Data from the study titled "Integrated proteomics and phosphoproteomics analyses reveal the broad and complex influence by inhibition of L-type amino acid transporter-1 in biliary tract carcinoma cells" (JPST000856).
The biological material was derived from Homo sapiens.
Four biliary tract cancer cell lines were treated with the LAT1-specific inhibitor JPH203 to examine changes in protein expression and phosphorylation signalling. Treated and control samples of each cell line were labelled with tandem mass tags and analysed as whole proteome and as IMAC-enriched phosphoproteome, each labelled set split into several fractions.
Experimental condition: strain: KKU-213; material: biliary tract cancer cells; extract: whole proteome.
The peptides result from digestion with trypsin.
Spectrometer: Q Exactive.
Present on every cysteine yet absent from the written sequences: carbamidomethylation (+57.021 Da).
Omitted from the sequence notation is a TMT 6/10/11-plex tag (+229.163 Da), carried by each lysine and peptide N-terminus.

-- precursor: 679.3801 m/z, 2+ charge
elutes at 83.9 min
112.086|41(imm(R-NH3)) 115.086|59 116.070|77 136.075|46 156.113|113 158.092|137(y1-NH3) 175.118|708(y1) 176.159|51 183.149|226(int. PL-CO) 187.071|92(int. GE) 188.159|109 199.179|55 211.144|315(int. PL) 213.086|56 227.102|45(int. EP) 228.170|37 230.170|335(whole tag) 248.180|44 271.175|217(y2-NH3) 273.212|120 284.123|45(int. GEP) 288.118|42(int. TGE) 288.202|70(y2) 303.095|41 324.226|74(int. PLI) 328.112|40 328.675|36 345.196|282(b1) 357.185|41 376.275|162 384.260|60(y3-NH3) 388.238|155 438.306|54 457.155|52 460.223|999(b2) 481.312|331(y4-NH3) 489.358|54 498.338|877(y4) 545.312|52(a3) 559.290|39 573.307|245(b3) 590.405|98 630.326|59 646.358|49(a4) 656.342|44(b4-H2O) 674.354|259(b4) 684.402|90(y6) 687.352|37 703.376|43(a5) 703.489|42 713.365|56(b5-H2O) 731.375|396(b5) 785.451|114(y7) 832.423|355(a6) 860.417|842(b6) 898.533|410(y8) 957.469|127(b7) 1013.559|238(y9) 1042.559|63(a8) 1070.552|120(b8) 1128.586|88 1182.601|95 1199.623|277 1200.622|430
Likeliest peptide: DDITGEPLIR
Reliability: firm, 99%
Modifications: only the fixed ones | Mass error: +0.3 ppm | Intensity explained: 77% | Source protein: Adenylate kinase 2, mitochondrial (AK2, P54819) | Location: 165-174 | Organism: Homo sapiens | Residues the ladder does not order: none